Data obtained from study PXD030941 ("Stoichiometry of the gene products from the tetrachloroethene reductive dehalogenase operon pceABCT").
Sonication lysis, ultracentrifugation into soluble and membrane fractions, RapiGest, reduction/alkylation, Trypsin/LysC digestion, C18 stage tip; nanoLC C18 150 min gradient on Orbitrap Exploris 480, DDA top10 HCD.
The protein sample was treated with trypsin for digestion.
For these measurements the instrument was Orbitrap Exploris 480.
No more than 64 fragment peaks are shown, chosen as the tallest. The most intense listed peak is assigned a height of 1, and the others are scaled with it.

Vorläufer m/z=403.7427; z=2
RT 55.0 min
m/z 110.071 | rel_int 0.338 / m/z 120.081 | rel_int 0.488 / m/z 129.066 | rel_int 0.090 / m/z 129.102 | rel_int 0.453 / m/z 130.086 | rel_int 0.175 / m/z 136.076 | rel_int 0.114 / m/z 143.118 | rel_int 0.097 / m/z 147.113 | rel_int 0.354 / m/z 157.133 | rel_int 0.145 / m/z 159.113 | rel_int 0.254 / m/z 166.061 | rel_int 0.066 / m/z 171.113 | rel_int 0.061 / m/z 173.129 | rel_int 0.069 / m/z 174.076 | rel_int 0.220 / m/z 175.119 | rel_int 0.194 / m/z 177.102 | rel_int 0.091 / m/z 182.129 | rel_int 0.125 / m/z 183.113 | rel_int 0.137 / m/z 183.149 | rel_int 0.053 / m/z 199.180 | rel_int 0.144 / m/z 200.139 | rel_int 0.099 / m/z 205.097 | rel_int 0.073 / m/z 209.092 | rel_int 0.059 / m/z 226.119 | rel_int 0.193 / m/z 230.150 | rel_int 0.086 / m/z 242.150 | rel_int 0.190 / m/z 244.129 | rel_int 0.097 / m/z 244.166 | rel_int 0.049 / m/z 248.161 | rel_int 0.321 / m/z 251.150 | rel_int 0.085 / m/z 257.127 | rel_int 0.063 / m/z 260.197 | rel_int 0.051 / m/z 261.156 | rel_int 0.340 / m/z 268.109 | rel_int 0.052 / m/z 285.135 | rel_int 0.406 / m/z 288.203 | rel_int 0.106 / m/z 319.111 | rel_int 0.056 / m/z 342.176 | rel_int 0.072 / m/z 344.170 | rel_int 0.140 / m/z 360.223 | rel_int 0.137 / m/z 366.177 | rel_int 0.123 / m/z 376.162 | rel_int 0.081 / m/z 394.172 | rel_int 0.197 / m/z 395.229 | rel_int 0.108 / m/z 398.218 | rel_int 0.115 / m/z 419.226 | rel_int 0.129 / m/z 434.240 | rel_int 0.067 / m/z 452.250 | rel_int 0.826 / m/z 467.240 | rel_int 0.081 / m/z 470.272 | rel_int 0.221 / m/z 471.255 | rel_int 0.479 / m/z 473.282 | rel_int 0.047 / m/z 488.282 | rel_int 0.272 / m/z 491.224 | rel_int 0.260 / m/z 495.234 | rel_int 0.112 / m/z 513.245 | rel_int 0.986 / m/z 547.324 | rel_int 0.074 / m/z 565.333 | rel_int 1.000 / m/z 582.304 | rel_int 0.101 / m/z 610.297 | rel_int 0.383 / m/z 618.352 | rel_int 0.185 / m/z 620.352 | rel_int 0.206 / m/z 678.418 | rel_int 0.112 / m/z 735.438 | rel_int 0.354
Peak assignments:
- y1, 147.113
- y2, 248.161
- y3, 395.229
- y4, 452.250
- y5, 565.333
- y6, 678.418
- y7, 735.438
- b2, 129.066
- b3, 242.150
- y1-H2O, 129.102
- y1-NH3, 130.086
- y2-H2O, 230.150
- y4-H2O, 434.240
- y5-H2O, 547.324
- int(IGFT), 419.226
- immonium F, 120.081
Call: AGIIGFTK (confidence 0.99)
Mods: none
Share of listed intensity explained: 38%
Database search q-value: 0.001